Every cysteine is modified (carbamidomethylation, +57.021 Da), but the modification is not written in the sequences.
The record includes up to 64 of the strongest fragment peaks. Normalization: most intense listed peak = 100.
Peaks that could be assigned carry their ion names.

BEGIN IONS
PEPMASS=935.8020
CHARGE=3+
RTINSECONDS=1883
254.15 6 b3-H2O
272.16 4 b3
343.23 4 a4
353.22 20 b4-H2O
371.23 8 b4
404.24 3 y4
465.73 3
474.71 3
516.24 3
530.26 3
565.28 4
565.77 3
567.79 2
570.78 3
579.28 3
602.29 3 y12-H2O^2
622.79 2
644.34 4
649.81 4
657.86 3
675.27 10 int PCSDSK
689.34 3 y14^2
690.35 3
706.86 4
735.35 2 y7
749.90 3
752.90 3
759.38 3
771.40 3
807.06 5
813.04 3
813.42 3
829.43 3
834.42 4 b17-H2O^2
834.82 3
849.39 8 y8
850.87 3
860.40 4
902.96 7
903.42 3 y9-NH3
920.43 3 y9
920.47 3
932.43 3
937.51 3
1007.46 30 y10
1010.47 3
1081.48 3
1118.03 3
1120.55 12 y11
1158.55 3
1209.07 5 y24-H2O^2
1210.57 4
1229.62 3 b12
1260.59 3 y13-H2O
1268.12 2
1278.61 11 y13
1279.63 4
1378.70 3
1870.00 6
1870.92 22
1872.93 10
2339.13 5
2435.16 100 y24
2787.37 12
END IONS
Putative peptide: ALSVPCSDSKAIAQVGTISANSDETVGK (confidence 90%)
Formula: C116H197N33O45S | Calculated mass: 2804.3862 Da | Error: -0.7 ppm | Share of listed intensity explained: 58% | Bonds covered: 11 of 27 | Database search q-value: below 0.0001 | From protein: Chaperonin GroEL (groEL, P0A6F7) | Residues: 133-160 | Order not shown by the fragments: A1-S3, P5-I12, A13-Q14, G16-T17, S22-E24, T25-K28

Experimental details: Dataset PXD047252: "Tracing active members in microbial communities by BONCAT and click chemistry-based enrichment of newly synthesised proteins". The study covers Saccharomyces cerevisiae and Escherichia coli str. K-12 substr. W3110. Experimental condition: extract: newly synthesised protein eluate (amino acid-blocked streptavidin beads). The digestion used trypsin. The data come from Bruker Daltonics timsTOF series.